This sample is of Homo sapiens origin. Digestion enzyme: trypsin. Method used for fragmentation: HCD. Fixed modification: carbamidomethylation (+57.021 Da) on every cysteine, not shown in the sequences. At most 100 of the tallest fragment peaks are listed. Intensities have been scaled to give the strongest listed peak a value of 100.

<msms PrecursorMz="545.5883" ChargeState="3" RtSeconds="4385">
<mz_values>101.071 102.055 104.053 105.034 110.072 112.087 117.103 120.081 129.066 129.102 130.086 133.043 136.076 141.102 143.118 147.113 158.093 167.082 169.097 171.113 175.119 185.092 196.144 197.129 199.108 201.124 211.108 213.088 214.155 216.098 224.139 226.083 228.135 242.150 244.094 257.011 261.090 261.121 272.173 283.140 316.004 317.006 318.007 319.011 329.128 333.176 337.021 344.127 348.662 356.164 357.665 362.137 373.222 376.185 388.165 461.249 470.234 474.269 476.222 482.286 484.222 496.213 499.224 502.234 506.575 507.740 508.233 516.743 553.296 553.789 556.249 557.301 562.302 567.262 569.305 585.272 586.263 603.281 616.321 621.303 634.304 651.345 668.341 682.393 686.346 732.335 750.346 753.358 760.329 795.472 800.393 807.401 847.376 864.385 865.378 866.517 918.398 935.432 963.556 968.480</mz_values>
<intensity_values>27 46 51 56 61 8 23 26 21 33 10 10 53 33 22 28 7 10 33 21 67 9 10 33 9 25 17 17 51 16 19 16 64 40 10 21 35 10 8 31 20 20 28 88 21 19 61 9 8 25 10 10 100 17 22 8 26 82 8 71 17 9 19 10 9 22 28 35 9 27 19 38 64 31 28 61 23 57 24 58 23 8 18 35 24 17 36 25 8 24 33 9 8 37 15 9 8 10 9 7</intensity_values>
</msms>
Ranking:
- QLMETPANEM[+15.9949]TPTR | 99%
Molecular formula: C66H111N19O25S2
Error: -0.6 ppm
Cleavages seen: 10 of 13
From protein: Cytosol aminopeptidase (LAP3, P28838)
Protein's organism: Homo sapiens
Neutral mass: 1633.743 Da
Fragment assignments:
ion	m/z
y1	175.12
y3	373.22
y4	474.27
y5	621.30
y6	750.35
y7	864.39
y8	935.43
y9++	516.74
y10++	567.26
b2	242.15
b4	502.23
b5	603.28
y1-NH3	158.09
y5-CH4SO	557.30
y6-CH4SO	686.35
y6-H2O	732.34
y7-CH4SO	800.39
y8-NH3	918.40
y9-CH4SO	968.48
y9-H2O++	507.74
y9-NH3++	508.23
b2-H2O	224.14
b3-NH3	356.16
b4-H2O	484.22
b5-H2O	585.27
b7-H2O	753.36
a1	101.07
a2	214.16
PAN internal	283.14
MET-H2O internal	344.13
MET internal	362.14
imm. E	102.06
imm. M	104.05
imm. R-NH3	112.09